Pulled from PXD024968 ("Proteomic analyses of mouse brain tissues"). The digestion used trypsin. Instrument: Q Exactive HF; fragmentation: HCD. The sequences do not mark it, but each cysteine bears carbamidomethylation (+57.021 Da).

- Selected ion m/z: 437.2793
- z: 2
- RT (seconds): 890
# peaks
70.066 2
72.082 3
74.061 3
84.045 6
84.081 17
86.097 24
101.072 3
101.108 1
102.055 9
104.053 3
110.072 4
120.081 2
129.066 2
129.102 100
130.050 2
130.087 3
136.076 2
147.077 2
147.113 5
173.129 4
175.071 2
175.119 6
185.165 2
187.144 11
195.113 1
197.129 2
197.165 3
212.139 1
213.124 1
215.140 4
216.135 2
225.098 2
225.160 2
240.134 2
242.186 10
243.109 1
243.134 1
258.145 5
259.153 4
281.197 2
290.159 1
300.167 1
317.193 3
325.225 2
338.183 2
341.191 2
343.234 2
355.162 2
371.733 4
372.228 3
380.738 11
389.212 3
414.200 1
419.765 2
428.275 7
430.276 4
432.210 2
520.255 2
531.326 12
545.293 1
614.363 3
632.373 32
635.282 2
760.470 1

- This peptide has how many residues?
  A total of 8 residues.

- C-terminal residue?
  Arginine, symbol R.

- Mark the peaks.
  175.119 (y1+ +R), 317.193 (y3+ +AA), 430.276 (y4+ +L), 531.326 (y5+ +T), 632.373 (y6+ +T), 760.470 (y7+ +K), 380.738 (y7++), 242.186 (b2+ +IK), 343.234 (b3+ +T), 300.167 (y3-NH3+), 614.363 (y6-H2O+), 371.733 (y7-H2O++), 372.228 (y7-NH3++), 225.160 (b2-NH3+), 325.225 (b3-H2O+), 428.275 (parent-H2O++), 74.061 (T immonium), 84.081 (K-NH3 immonium), 86.097 (L/I immonium), 101.108 (K immonium)

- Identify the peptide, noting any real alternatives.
  IKTTLAAR (99%)
Probable second peptide in the scan: SSKELEDMNQK, 3+, precursor 436.87. Ions: 147.113 (y1+), 175.071 (b2+), 389.212 (y3+), 432.210 (b4+), 520.255 (y4+), 545.293 (b5+), 635.282 (y5+)